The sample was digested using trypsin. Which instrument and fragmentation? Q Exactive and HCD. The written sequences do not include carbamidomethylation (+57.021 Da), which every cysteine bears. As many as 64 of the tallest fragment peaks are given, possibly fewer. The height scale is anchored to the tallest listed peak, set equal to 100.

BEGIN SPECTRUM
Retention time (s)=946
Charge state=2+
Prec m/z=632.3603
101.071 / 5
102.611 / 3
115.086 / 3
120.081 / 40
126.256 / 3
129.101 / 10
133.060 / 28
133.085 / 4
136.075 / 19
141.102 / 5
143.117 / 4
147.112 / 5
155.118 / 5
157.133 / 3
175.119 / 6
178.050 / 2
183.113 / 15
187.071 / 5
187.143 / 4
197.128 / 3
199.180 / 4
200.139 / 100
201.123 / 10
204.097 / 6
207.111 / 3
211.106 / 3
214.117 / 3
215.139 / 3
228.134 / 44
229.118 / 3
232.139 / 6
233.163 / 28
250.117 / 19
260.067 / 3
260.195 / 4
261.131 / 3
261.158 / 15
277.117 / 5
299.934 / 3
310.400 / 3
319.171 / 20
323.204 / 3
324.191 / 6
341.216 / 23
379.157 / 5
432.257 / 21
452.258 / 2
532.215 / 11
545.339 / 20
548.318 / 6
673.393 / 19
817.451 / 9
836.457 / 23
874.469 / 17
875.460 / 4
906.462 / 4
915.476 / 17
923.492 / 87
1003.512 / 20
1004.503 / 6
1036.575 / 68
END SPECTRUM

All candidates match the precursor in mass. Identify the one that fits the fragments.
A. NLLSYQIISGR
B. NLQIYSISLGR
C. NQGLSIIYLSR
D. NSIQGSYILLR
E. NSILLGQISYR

A = NLLSYQIISGR. b and y ions matched: 11 for A, 6 for B, 1 for C, 1 for D and 2 for E.

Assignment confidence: fairly confident, 90%
Identified fragments: 101.071 -> Q immonium, 136.075 -> Y immonium, 175.119 -> y1, 183.113 -> internal LS-18, 200.139 -> a2, 201.123 -> internal LS, 211.106 -> b2-17, 228.134 -> b2, 232.139 -> y2, 319.171 -> y3, 323.204 -> b3-18, 324.191 -> b3-17, 341.216 -> b3, 379.157 -> internal SYQ, 432.257 -> y4, 545.339 -> y5, 673.393 -> y6, 836.457 -> y7, 906.462 -> y8-17, 923.492 -> y8, 1036.575 -> y9